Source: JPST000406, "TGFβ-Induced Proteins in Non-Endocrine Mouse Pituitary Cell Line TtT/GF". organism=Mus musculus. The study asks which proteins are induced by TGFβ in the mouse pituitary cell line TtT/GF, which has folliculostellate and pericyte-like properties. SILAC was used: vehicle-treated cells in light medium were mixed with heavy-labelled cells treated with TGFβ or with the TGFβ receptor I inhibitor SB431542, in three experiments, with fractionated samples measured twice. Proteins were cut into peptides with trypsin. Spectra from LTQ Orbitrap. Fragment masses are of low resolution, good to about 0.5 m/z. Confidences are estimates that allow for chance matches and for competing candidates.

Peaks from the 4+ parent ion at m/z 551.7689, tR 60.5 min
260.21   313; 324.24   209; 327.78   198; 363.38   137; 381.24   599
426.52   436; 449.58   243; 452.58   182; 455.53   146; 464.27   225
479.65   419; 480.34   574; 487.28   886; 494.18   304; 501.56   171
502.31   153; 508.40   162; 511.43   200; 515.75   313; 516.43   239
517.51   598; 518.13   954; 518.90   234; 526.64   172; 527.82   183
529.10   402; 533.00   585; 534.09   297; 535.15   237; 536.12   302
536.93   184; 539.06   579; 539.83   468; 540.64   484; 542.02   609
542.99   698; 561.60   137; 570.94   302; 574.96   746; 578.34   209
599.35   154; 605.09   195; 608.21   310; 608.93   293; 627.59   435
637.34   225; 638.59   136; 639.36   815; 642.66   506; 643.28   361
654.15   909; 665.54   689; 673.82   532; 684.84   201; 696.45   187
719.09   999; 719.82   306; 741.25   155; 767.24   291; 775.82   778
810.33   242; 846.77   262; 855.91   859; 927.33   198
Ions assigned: 324.24 y3 +NGK[+6.0201], 381.24 y4 +G, 494.18 y5 +L, 654.15 y6 +C[+57.0215], 327.78 y6(2+), 927.33 y8 +C[+57.0215]L, 464.27 y8(2+), 529.10 y9(2+) +E, 260.21 b2 +R[+6.0201]P, 741.25 b7, 574.96 b10(2+) +YML, 639.36 b11(2+) +E, 719.82 b12(2+) +C[+57.0215], 775.82 b13(2+) +L, 855.91 b14(2+) +C[+57.0215], 608.93 b15(3+) +L, 684.84 b18(3+) +GNG, 637.34 y6-17, 599.35 a5, 767.24 y7 or b13-18(2+)
Best candidate: R[+6.0201]PHETGGYMLEC[+57.0215]LC[+57.0215]LGNGK[+6.0201] (99%)
Mods: a heavy SILAC label on R1, carbamidomethylation on C12, carbamidomethylation on C14 and a heavy SILAC label on K19
Monoisotopic mass: 2203.0375 Da
Precursor mass error: +4.1 ppm
Intensity explained: 33%
Cleavages seen: 10 of 18
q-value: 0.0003
Protein match: Fibronectin (Fn1, P11276)
Residues: 157-175